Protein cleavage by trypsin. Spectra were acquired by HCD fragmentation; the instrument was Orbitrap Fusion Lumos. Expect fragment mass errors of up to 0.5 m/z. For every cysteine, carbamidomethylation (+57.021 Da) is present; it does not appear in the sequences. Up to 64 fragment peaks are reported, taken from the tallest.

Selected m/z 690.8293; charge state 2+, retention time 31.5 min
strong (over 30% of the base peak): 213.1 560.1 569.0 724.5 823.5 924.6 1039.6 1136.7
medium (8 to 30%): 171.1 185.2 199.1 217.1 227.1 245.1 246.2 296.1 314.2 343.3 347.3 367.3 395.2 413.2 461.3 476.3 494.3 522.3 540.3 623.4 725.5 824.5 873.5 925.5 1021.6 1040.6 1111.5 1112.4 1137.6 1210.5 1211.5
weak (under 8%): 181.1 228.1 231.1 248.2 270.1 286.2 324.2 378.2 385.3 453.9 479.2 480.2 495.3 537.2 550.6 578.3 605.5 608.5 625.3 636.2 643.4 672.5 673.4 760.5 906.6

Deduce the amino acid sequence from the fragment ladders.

Precursor (2+) at m/z 690.8293: neutral mass 1379.644 Da.

The y ions, taken from the C-terminus, build up from water plus a proton (19.018):
y2 246.2: +227.2 = perhaps A + R, or K/Q + V, or L/I + N (order unknown)
y3 347.3: +101.1 = T
y4 494.3: +147.0 = F
y5 623.4: +129.1 = E
y6 724.5: +101.1 = T
y7 823.5: +99.0 = V
y8 924.6: +101.1 = T
y9 1039.6: +115.0 = D
y10 1136.7: +97.1 = P
Remainder from the last y ion to MH+: 244.0 = perhaps D + E, or F + P, or L/I + M, or M(+15.99) + P (order unknown)

Partial sequence: (244.0 Da)PDTVTEFT(227.2 Da).

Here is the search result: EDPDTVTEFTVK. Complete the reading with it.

244.0 Da is ED, whose residues add up to 244.070.
227.2 Da is VK, whose residues add up to 227.163.
Whole peptide: calculated 1379.646 Da, measured 1379.644.

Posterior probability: 99%
Peak identities: 724.5 is y6, 569.0 is y10^2, 924.6 is y8, 560.1 is y10-H2O^2, 1039.6 is y9, 823.5 is y7, 1136.7 is y10, 725.5 is y6+i, 314.2 is a3, 925.5 is y8+i, 494.3 is y4, 1040.6 is y9+i, 1137.6 is y10+i, 347.3 is y3, 623.4 is y5, 824.5 is y7+i, 227.1 is b2-H2O, 540.3 is b5-H2O, 217.1 is a2, 476.3 is y4-H2O, 1021.6 is y9-H2O, 246.2 is y2, 245.1 is b2, 906.6 is y8-H2O, 453.9 is y8-H2O^2, 495.3 is y4+i, 605.5 is y5-H2O, 324.2 is b3-H2O